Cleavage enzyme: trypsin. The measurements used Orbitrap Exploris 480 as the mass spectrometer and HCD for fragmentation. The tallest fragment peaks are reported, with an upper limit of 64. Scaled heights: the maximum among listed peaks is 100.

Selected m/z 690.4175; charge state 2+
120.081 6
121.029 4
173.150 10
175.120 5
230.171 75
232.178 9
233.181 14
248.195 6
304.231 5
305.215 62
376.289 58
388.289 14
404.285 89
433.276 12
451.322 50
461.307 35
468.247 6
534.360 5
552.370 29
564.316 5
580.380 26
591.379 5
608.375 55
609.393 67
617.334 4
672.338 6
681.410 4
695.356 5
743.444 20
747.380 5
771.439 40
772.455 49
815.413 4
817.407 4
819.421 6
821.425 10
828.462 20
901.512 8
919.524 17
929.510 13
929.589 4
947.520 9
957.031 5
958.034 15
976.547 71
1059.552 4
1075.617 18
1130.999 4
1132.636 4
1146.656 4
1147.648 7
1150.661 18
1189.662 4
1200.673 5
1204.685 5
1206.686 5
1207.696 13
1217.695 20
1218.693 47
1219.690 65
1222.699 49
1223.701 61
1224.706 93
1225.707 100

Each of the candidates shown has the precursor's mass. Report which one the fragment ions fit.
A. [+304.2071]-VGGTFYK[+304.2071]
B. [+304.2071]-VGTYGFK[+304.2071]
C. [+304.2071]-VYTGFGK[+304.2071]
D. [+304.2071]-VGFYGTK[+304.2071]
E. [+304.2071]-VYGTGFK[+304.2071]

D

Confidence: 99%
Annotated peaks:
120.08  imm F
305.22  tag ion
376.29  a(1)
404.29  b(1)
451.32  y(1)
461.31  b(2)
534.36  y(2)-H2O
552.37  y(2)
580.38  a(3)
591.38  y(3)-H2O
608.38  b(3)
609.39  y(3)
681.41  precursor-H2O^2
743.44  a(4)
771.44  b(4)
772.46  y(4)
828.46  b(5)
901.51  y(5)-H2O
919.52  y(5)
929.51  b(6)
976.55  y(6)